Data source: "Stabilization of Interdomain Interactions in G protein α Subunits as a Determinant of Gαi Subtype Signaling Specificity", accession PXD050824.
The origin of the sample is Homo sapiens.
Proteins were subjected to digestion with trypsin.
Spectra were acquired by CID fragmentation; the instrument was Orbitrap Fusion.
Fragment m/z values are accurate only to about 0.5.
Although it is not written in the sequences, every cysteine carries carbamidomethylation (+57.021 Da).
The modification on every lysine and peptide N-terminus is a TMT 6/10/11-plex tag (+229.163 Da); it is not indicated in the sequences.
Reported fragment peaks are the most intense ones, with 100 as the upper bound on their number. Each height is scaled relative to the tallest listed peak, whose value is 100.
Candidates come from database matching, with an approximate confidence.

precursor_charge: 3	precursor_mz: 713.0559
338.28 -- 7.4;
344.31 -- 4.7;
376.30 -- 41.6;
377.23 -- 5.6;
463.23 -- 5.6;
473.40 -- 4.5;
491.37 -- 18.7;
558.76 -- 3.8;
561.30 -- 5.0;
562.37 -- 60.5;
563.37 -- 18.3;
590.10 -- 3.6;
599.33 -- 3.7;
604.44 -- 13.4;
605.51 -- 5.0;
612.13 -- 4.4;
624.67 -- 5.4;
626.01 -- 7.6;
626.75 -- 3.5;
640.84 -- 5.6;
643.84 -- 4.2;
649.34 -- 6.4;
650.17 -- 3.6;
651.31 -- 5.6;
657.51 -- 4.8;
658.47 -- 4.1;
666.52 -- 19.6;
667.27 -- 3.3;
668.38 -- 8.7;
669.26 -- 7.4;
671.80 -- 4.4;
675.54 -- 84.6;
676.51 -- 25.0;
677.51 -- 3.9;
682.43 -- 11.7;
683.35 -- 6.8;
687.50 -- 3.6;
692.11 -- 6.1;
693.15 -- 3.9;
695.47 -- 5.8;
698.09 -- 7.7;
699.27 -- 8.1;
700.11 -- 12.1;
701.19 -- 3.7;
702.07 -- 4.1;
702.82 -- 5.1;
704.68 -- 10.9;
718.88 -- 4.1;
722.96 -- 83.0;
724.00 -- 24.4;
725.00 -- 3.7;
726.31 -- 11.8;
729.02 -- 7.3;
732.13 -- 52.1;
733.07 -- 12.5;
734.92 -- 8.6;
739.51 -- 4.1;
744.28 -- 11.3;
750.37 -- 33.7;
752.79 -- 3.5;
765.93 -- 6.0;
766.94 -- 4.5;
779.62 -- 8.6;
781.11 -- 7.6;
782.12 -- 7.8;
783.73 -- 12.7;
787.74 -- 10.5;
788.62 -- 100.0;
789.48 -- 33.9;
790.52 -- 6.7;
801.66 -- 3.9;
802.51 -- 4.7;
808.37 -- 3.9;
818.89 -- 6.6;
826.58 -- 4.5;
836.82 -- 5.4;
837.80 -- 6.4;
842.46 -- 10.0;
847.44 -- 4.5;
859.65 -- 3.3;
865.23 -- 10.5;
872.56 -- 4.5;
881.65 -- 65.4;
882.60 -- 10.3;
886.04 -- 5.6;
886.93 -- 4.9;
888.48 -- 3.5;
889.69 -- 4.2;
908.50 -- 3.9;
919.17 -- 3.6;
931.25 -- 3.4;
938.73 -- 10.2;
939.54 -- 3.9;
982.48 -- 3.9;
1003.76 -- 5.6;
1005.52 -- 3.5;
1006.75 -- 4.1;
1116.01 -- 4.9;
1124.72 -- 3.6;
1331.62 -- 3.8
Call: NPQLCYQDTILWK [high, 99%]
Modifications: only the fixed ones
Elemental formula: C92[13C]8H155N21[15N]2O26S
Calculated monoisotopic mass: 2136.1443 Da
Bond coverage: 7 of 12
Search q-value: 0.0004
From protein: Receptor tyrosine-protein kinase erbB-2 (ERBB2, P04626)
Residues: 158-170
Precursor neutral mass: 2136.146 Da
Order taken from the database: P2-L4, Q7-I10
What each peak is: 344.31 b1, 376.30 y1, 377.23 y1 13C, 562.37 y2, 563.37 y2 13C, 666.52 b9-H2O++, 675.54 y3 or b9++, 682.43 b4, 683.35 b4 13C, 722.96 b10-H2O++, 732.13 b10++, 779.62 b11-H2O++, 788.62 y4 or b11++, 842.46 b5, 881.65 b12++, 1005.52 b6, 1331.62 b9-H2O